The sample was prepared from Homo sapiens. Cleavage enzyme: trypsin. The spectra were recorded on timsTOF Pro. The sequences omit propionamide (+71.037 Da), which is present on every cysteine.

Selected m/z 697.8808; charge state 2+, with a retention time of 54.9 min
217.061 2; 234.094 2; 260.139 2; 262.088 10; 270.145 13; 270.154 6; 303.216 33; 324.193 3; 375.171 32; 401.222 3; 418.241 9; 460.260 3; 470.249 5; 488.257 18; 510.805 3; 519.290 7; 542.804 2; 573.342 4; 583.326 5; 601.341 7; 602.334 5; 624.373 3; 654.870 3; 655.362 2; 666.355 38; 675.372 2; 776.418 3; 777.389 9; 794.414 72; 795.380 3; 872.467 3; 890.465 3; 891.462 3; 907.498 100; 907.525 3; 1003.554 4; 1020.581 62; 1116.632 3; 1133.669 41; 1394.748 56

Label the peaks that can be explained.
303.216	y(2) +KR
418.241	y(3) +D
519.290	y(4) +T
666.355	y(5) +F
794.414	y(6) +Q
907.498	y(7) +L
1020.581	y(8) +L
510.805	y(8)^2+
1133.669	y(9) +L
262.088	b(2) +SC
375.171	b(3) +L
488.257	b(4) +L
601.341	b(5) +L
401.222	y(3)-NH3
776.418	y(6)-H2O
777.389	y(6)-NH3
890.465	y(7)-NH3
1003.554	y(8)-NH3
1116.632	y(9)-NH3
470.249	b(4)-H2O
583.326	b(5)-H2O
234.094	a(2)
460.260	a(4)
573.342	a(5)
1394.748	precursor
891.462	y(7)-NH3 isotope

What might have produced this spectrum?
1) SCLLLQFTDKR 99%